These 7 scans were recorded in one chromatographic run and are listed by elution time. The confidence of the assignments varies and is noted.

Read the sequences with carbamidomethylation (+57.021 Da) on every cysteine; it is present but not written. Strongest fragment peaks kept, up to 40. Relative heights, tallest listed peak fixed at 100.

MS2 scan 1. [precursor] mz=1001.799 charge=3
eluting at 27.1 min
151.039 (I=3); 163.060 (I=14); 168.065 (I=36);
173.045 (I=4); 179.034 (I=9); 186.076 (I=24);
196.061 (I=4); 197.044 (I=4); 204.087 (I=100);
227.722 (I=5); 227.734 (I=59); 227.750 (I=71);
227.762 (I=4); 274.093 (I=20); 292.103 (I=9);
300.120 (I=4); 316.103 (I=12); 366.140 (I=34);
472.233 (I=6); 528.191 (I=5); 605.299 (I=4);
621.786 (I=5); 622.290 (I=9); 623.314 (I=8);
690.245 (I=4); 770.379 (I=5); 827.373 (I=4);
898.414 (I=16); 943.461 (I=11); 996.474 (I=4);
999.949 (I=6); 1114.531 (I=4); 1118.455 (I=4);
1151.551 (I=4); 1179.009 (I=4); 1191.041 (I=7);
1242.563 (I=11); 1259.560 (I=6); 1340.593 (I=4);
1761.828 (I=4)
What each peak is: 472.233 -> y10 2+ | 605.299 -> b8-H2O | 621.786 -> y13 2+ | 623.314 -> b8 | 827.373 -> y18 2+ | 943.461 -> y10 | 1191.041 -> y25 2+ | 1242.563 -> y13 | 1761.828 -> b20
Plausible peptides:
1) GPP(+15.99)GAVGAP(+15.99)GPQGFQGPAGEP(+15.99)GEP(+15.99)GQTGPAGSR (30%)
2) another sequence or form (70%)

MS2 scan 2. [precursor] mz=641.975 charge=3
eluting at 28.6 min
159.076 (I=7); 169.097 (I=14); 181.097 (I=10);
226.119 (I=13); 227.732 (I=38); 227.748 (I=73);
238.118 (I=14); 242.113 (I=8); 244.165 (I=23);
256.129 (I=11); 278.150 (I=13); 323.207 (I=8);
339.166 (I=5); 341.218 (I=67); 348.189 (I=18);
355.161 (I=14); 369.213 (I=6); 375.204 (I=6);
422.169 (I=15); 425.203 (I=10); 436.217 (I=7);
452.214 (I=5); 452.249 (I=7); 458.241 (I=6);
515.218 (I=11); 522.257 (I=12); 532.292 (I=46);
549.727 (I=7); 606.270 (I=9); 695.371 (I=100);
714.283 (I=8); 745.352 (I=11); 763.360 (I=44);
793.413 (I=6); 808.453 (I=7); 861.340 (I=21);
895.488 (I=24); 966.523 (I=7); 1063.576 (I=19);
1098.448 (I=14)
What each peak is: 159.076 -> b2 | 169.097 -> int. PA | 226.119 -> int. PQ | 238.118 -> int. PAS-H2O | 242.113 -> b3-H3PO4 | 244.165 -> y2 | 256.129 -> int. PAS | 323.207 -> y3-H2O | 339.166 -> b4-H3PO4 | 341.218 -> y3 | 348.189 -> y6 2+ | 355.161 -> int. PQE | 369.213 -> int. PASL | 425.203 -> int. PPTE | 436.217 -> b5-H3PO4 | 452.214 -> int. PQEP | 452.249 -> y4-H2O | 522.257 -> int. PPPTE | 532.292 -> y10 2+ | 695.371 -> y6 | 714.283 -> b7-H2O | 763.360 -> b8-H3PO4 | 808.453 -> y7 | 861.340 -> b8 | 895.488 -> y8 | 966.523 -> y9 | 1063.576 -> y10 | 1098.448 -> b11-H2O
Plausible peptides:
1) SAT(+79.97)PPPTEPASLPQEPPK (85%)
2) S(+79.97)ATPPPTEPASLPQEPPK (10%)
The site of the modification is ambiguous.
Modifications: phosphorylation on T3; Explained intensity: 72%; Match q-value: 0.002

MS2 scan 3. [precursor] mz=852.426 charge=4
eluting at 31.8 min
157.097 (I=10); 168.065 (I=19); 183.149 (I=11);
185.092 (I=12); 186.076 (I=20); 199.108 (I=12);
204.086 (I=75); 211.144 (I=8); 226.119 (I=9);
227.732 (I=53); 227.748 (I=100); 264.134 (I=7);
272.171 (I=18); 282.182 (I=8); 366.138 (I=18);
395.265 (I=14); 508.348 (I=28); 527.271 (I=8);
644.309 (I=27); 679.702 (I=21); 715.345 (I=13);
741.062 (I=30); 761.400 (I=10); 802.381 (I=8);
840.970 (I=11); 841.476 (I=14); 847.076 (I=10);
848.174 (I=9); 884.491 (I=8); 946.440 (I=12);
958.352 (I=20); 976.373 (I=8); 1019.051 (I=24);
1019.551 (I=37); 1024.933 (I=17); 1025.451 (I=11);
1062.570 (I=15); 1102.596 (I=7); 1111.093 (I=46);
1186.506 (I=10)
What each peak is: 199.108 -> b2 | 272.171 -> y2 | 282.182 -> int. LAP | 679.702 -> y20 3+ | 741.062 -> y22 3+ | 840.970 -> y16 2+ | 841.476 -> y16 2+ 13C | 848.174 -> precursor-NH3 4+ | 884.491 -> y17 2+ | 958.352 -> b9-H2O | 976.373 -> b9 | 1019.051 -> y20 2+ | 1019.551 -> y20 2+ 13C | 1062.570 -> y21 2+ | 1102.596 -> y22-NH3 2+ | 1111.093 -> y22 2+ | 1186.506 -> b11
Plausible peptides:
1) TPS(+79.97)PPEEASPLPSPTASPNHTLAPASPAPVRPR (65%)
2) TPSPPEEAS(+79.97)PLPSPTASPNHTLAPASPAPVRPR (15%)
3) another sequence or form (20%)
The site of the modification is ambiguous.

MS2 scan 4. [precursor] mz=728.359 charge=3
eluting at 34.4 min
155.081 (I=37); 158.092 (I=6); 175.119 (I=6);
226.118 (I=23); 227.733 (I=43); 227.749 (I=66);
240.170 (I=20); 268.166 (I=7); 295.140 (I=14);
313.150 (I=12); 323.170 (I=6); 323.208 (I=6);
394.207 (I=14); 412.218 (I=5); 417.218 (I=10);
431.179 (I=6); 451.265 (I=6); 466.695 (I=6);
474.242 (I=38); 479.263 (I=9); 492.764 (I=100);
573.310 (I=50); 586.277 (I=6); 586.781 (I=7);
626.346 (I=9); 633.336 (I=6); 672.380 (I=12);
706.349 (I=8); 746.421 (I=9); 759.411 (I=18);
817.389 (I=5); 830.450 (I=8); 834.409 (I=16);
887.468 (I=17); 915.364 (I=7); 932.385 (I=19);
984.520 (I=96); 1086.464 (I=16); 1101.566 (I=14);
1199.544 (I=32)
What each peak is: 155.081 -> int. PG | 158.092 -> y1-NH3 | 175.119 -> y1 | 226.118 -> int. GAP | 268.166 -> int. PGI | 313.150 -> int. PGAS | 412.218 -> int. PGASV | 417.218 -> y5 | 474.242 -> y6 | 479.263 -> int. PPGVGA | 492.764 -> y12 2+ | 573.310 -> y7 | 626.346 -> y15 2+ | 672.380 -> y8 | 706.349 -> b8-H3PO4 | 759.411 -> y9 | 830.450 -> y10 | 834.409 -> b10-H3PO4 | 887.468 -> y11 | 915.364 -> b10-NH3 | 932.385 -> b10 | 984.520 -> y12 | 1086.464 -> b12 | 1101.566 -> b13-H3PO4 | 1199.544 -> b13
Plausible peptides:
1) QSGT(+79.97)PPGVGAPGIPGASVVGGAGGR (65%)
2) QS(+79.97)GTPPGVGAPGIPGASVVGGAGGR (25%)
The site of the modification is ambiguous.

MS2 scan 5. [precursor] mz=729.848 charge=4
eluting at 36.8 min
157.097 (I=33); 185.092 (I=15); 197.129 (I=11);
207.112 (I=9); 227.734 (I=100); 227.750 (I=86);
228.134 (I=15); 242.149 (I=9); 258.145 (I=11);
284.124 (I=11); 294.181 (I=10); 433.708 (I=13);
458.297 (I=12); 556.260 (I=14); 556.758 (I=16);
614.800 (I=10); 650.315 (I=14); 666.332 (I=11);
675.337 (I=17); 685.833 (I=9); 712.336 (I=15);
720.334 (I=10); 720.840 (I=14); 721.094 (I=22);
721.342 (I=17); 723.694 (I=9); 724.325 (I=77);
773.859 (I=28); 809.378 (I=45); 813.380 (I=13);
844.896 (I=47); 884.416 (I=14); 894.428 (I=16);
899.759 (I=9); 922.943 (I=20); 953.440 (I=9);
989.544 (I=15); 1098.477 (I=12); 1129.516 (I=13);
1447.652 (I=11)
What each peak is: 157.097 -> a2 | 185.092 -> b2 | 197.129 -> int. PV | 228.134 -> int. GVA | 242.149 -> int. VAA | 258.145 -> int. TGV | 284.124 -> int. PDA | 294.181 -> int. PPV | 458.297 -> y4 | 675.337 -> y13-H3PO4 2+ | 712.336 -> b7 | 724.325 -> y13 2+ | 773.859 -> y14 2+ | 809.378 -> y15 2+ | 813.380 -> b8 | 844.896 -> y16 2+ | 884.416 -> b9 | 894.428 -> y17 2+ | 922.943 -> y18 2+ | 953.440 -> b10-H2O | 1129.516 -> b12 | 1447.652 -> y13
Plausible peptides:
1) SPPVAMETASTGVAAVPDALDHSSS(+79.97)PTLK (45%)
2) SPPVAMETASTGVAAVPDALDHS(+79.97)SSPTLK (30%)
3) SPPVAMETASTGVAAVPDALDHSS(+79.97)SPTLK (15%)
4) another sequence or form (10%)
The site of the modification is ambiguous.

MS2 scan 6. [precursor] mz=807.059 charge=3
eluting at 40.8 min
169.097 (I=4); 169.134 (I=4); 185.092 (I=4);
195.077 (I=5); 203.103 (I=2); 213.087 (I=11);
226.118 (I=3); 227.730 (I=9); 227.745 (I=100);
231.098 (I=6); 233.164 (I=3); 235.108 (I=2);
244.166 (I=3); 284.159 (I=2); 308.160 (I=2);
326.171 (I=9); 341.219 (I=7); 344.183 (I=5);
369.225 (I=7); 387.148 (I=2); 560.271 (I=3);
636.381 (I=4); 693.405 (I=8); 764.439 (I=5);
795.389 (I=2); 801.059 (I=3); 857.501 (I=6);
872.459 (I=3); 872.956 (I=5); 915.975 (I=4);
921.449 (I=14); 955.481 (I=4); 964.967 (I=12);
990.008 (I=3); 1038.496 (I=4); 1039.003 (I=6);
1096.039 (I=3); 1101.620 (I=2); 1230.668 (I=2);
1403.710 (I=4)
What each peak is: 203.103 -> a2 | 213.087 -> b2-H2O | 231.098 -> b2 | 244.166 -> y2 | 284.159 -> int. SPV | 326.171 -> b3-H2O | 341.219 -> y3 | 344.183 -> b3 | 560.271 -> b5-H2O | 801.059 -> precursor-H2O 3+ | 857.501 -> y8-H3PO4 | 872.459 -> y16-H3PO4 2+ | 872.956 -> y16-H3PO4 2+ 13C | 915.975 -> y17-H3PO4 2+ | 921.449 -> y16 2+ | 955.481 -> y8 | 964.967 -> y17 2+ | 1038.496 -> y18 2+ | 1039.003 -> y18 2+ 13C | 1101.620 -> y10-H3PO4 | 1230.668 -> y11-H3PO4
Plausible peptides:
1) ETLFSPVSTEEMLPRPPS(+79.97)PPK (85%)
2) another sequence or form (15%)
Modifications: phosphorylation on S18; Explained intensity: 39%; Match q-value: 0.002

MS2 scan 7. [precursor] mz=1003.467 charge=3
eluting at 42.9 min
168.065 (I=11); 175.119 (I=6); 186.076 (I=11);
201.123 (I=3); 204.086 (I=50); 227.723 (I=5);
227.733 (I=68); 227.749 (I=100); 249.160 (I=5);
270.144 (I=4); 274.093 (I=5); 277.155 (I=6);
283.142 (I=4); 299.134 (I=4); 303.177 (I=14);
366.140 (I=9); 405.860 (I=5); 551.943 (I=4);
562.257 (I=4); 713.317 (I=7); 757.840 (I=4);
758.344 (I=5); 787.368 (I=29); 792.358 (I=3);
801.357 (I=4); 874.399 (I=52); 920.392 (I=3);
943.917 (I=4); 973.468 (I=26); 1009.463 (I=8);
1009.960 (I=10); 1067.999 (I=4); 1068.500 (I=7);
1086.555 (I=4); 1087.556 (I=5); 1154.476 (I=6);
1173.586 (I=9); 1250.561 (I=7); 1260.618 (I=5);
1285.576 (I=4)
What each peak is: 175.119 -> y1 | 249.160 -> a2 | 277.155 -> b2 | 283.142 -> int. PQG | 303.177 -> y3 | 562.257 -> y6 | 787.368 -> y8 | 874.399 -> y9 | 973.468 -> y10 | 1086.555 -> y11 | 1087.556 -> y11 13C | 1154.476 -> b10-H2O | 1173.586 -> y12 | 1260.618 -> y13 | 1285.576 -> b11
Plausible peptides:
1) IYIDS(+79.97)PTNTSISAASFSSLVSPQGSDGAR (75%)
2) IY(+79.97)IDSPTNTSISAASFSSLVSPQGSDGAR (5%)
3) another sequence or form (20%)
The site of the modification is ambiguous.

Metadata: The protease used was trypsin. Fragmentation was done with HCD.